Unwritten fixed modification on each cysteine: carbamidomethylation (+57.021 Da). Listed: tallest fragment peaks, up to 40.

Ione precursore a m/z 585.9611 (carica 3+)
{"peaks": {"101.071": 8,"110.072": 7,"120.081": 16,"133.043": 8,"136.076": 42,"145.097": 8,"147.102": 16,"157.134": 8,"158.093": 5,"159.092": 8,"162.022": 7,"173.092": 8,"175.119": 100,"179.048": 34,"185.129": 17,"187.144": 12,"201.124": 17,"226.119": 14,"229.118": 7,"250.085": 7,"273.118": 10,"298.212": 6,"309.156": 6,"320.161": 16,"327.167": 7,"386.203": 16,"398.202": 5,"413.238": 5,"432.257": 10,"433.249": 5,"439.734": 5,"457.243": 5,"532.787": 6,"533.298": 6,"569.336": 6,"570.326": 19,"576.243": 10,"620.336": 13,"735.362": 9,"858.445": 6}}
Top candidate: DLPHLGPGAYDSTGVTR
Match confidence: very likely, 90%
Modifications: none
Chemical formula: C76H118N22O26
Theoretical neutral mass: 1754.8588 Da
Mass error: +1.5 ppm
Bond coverage: 6 of 16
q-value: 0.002
From protein: Uncharacterized protein (CHLRE_12g486700v5, A0A2K3D2E6)
Species: Chlamydomonas reinhardtii
Order not shown by the fragments: D1-L2, P3-A9, S12-T13, G14-T16
What each peak is:
mz,ion
110.072,imm. H
136.076,imm. Y
158.093,y(1)-NH3+
175.119,y(1)+
201.124,a(2)+
226.119,internal PGA
229.118,b(2)+
432.257,y(4)+
620.336,y(6)+
735.362,y(7)+
858.445,b(9)+

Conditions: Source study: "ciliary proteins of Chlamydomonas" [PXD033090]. The sample derives from Chlamydomonas reinhardtii. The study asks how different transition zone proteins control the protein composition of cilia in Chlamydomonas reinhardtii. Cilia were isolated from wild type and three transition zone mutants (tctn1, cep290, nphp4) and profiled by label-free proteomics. Sample details: strain: 21gr (CC-1690, mt+); genotype: wild type; material: cilia. The enzyme used for digestion was trypsin. The measurements used Q Exactive HF as the mass spectrometer and HCD for fragmentation.